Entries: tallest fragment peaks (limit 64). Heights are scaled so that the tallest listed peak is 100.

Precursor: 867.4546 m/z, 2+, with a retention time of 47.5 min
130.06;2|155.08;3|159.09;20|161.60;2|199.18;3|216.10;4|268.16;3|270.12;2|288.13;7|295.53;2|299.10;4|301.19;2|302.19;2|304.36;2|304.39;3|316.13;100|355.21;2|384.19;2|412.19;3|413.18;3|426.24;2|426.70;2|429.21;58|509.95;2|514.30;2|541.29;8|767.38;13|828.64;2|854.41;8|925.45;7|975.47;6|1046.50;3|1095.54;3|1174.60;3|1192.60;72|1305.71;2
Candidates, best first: {"WELIPGIASPEWHAK": 0.99}
Modified residues: none
Molecular formula: C83H120N20O21
Monoisotopic mass: 1732.8937 Da
Share of listed intensity explained: 85%
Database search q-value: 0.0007
Neutral mass: 1732.895 Da
Identified fragments: y3 at 355.21, y4 at 541.29, y6 at 767.38, y7 at 854.41, y8 at 925.45, y10 at 1095.54, y11 at 1192.60, b2 at 316.13, b3 at 429.21, y11-H2O at 1174.60, a2 at 288.13, int PG at 155.08, int IPG at 268.16, int PEW at 413.18, imm(W) at 159.09

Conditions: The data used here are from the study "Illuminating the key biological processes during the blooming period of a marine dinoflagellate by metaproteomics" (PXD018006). The sample derives from Prorocentrum donghaiense. Experimental condition: material: cells (field phytoplankton); setting: coastal sea, dinoflagellate bloom area; extract: tryptic peptides, high-pH reversed-phase fraction. Proteins were subjected to digestion with trypsin. Instrument = Q Exactive HF; fragmentation = HCD.